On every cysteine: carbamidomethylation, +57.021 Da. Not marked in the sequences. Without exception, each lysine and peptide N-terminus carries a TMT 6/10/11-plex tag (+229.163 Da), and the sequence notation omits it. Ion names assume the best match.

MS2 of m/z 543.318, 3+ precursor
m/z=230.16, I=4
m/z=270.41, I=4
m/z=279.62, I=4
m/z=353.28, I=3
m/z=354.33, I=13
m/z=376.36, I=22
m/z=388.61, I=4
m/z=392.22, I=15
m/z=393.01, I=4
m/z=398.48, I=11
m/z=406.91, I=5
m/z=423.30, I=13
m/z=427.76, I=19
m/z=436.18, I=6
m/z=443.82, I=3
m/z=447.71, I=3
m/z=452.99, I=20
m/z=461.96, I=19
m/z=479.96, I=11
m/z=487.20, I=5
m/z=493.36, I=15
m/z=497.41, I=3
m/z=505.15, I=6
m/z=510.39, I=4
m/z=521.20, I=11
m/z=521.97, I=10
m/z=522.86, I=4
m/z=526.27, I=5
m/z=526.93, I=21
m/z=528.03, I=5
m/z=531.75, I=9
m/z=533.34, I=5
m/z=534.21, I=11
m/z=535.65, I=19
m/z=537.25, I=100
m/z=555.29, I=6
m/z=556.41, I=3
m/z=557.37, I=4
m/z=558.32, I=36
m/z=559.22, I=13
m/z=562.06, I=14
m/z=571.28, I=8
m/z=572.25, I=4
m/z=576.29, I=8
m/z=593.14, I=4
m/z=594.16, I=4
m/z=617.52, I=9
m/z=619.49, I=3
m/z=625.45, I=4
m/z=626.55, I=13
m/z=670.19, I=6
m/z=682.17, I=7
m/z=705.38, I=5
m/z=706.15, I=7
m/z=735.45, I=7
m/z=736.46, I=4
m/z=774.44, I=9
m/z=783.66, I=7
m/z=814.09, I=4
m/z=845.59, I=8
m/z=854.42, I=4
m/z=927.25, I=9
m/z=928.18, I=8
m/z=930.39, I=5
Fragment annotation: {"y1+": 376.36, "y3+": 576.29, "y4+": 705.38, "y5+": 774.44, "y6+": 845.59, "y6++": 423.30, "y7++": 479.96, "b3+": 557.37, "b5+": 783.66, "b5++": 392.22, "b6+": 854.42, "b6++": 427.76, "b8++": 526.93, "y3-H2O+": 558.32, "precursor-H2O+++": 537.25, "y3-H2O+ isotope": 559.22}
Call: QAQILAS[Dehydrated]EAEK
Certainty: highly likely
Explained intensity: 46%; Bonds covered: 7 of 10

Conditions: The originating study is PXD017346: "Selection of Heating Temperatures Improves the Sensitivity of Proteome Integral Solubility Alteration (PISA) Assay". The biological source of the sample is Homo sapiens. Sample conditions: material: cell line lysate. Digestion of the proteins employed trypsin. Spectra were acquired by CID fragmentation; the instrument was Orbitrap Fusion. Fragment masses are of low resolution, good to about 0.5 m/z.